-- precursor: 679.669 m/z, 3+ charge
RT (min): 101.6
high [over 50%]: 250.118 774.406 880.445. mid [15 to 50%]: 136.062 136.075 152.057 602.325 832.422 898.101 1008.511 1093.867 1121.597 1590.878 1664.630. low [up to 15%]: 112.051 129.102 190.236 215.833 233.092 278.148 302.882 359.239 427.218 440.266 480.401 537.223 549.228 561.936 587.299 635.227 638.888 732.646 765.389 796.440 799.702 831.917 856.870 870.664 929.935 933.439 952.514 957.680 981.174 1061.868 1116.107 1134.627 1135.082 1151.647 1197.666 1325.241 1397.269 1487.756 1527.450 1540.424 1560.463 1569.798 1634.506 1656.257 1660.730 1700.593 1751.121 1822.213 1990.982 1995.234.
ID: NYPDPTEVLDKYGADALR
Estimated confidence: fairly high
Modified residues: none; Molecular formula: C90H137N23O31; Theoretical neutral mass: 2035.9851 Da; Share of listed intensity explained: 37%; Backbone bonds with an ion: 8 of 17; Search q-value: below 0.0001; From protein: isoleucine--tRNA ligase (CHLRE_16g651750v5, A8J9F3); Position in protein: 631-648; Protein's organism: Chlamydomonas reinhardtii; Order taken from the database: N1-Y2, P5-V8, D10-K11, G13-D15, A16-R18
Marked peaks: y3 = 359.239, y6 = 602.325, y7 = 765.389, y9 = 1008.511, y10 = 1121.597, y14²⁺ = 774.406, y15²⁺ = 831.917, y16²⁺ = 880.445, y16³⁺ = 587.299, a2 = 250.118, PTEV internal = 427.218, immonium Y = 136.075, y15²⁺+i = 832.422

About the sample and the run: Source species: Chlamydomonas reinhardtii. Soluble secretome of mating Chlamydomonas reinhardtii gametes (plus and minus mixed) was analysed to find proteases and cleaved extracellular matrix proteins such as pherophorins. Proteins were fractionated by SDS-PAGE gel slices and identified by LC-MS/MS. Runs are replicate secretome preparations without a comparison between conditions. Recorded for this sample: material: soluble secretome of mating gametes; extract: SDS-PAGE gel slice, tryptic digest. The peptides come from proteins digested with trypsin. Measurements were performed with Orbitrap Fusion as the instrument.